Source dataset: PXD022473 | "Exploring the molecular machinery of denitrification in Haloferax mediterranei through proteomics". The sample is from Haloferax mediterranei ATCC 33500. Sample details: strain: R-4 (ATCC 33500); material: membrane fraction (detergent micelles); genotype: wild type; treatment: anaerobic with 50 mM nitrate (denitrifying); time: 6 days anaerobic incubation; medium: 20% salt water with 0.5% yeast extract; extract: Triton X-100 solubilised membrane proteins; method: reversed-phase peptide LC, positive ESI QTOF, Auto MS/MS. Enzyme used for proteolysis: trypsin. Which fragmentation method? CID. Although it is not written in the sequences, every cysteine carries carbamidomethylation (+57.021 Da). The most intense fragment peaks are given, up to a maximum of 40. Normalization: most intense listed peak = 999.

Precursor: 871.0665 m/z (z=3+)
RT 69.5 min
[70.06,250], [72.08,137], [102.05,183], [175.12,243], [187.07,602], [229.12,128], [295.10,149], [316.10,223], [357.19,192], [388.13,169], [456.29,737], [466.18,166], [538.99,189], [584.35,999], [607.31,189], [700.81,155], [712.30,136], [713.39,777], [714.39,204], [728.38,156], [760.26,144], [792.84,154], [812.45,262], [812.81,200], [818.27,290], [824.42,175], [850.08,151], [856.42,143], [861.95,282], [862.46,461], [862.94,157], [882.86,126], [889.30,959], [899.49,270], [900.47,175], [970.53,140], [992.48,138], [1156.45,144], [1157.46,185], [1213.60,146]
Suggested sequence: ADEEEDEAPAVELGEGASVEGAPLAR
Match probability: 0.90
Competing matches: none
Formula: C108H171N29O46 | Precursor mass error: -6.0 ppm | Share of listed intensity explained: 71% | Bonds covered: 12 of 25 | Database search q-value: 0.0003 | Protein match: Uncharacterized protein (HFX_0697, I3R2G0) | Protein's organism: Haloferax mediterranei | Measured neutral mass: 2610.178 Da | Residues the ladder does not order: A1-D2, E3-E7, P9-V11, E12-L13, G14-G16, G21-A22, P23-A25
Fragment annotation: 175.12: y1 | 456.29: y4 | 584.35: y6 | 713.39: y7 | 357.19: y7^2 | 812.45: y8 | 899.49: y9 | 970.53: y10 | 1213.60: y13 | 607.31: y13^2 | 728.38: y15^2 | 861.95: y18^2 | 187.07: b2 | 818.27: b7 | 889.30: b8 | 1156.45: b11 | 70.06: Imm-P | 72.08: Imm-V | 102.05: Imm-E | 862.46: y18^2 13C | 1157.46: b11 13C